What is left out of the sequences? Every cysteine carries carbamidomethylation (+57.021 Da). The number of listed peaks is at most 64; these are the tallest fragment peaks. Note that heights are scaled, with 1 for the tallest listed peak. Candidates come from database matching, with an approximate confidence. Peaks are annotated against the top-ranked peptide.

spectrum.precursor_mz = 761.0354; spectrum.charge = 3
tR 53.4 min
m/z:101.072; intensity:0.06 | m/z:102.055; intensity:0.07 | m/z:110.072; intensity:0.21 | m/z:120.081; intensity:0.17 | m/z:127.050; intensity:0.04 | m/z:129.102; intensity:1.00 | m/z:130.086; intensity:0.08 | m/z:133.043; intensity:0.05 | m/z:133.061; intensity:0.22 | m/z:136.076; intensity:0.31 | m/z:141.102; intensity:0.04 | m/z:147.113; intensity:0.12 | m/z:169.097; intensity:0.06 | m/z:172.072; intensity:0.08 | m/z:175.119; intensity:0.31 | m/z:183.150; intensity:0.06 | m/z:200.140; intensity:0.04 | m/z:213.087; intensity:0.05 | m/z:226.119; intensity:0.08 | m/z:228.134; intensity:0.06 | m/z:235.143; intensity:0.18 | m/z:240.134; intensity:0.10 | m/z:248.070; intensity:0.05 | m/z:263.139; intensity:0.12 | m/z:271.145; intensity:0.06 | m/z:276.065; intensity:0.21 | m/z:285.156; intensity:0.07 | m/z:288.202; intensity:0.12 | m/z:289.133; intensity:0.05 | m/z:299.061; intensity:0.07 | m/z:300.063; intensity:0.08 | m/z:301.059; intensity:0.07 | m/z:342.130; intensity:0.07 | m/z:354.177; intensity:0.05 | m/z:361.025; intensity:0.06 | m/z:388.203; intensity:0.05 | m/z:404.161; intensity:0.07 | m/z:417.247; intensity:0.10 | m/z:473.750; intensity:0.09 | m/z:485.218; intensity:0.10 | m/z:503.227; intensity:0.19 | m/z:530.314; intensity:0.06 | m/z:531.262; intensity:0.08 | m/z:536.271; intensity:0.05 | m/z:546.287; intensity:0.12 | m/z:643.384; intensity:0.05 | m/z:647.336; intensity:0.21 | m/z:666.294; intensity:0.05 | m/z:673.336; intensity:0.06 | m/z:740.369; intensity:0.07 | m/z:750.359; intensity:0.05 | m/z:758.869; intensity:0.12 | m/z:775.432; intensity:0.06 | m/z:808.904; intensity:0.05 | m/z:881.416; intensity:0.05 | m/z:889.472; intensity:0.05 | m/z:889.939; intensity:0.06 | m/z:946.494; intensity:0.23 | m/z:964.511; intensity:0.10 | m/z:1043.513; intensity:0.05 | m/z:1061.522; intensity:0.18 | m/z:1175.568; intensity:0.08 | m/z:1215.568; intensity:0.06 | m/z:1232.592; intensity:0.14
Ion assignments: y1 175.119 | y3 417.247 | y4 546.287 | y5 647.336 | y6 775.432 | y7 889.472 | y8 946.494 | y8^2 473.750 | y9 1061.522 | y9^2 531.262 | y10 1175.568 | y11 1232.592 | y12^2 673.336 | y14^2 758.869 | y16^2 889.939 | b2 276.065 | b3 404.161 | b4 503.227 | b5 666.294 | y9-H2O 1043.513 | y11-NH3 1215.568 | y14-NH3^2 750.359 | y16-NH3^2 881.416 | b4-H2O 485.218 | a2 248.070 | internal-GN 172.072 | internal-NL-CO 200.140 | internal-NL 228.134 | internal-VY-CO 235.143 | internal-VY 263.139 | internal-GNL 285.156 | internal-CK 289.133 | internal-CKV 388.203 | imm(E) 102.055 | imm(C(cam)) 133.043 | imm(Y) 136.076
Best match: DCKVYVGNLGNN(deam)GNKTELER
Confidence: almost certain
Modifications: deamidation on N12; Calculated monoisotopic mass: 2280.0805 Da; Error: +1.7 ppm; Explained intensity: 54%; Protein match: Serine/arginine-rich splicing factor 3 (SRSF3, P84103); Neutral mass: 2280.084 Da; Stretches of unproven order: D1-C2, G7-N8, L18-E19

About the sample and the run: The sample analysed here came from Homo sapiens. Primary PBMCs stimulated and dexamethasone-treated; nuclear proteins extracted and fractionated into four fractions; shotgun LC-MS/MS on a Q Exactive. Experimental condition: material: peripheral blood mononuclear cells; treatment: inflammatory stimulation plus dexamethasone; extract: nuclear proteins; method: Q Exactive LC-MS/MS. Fragmented by HCD.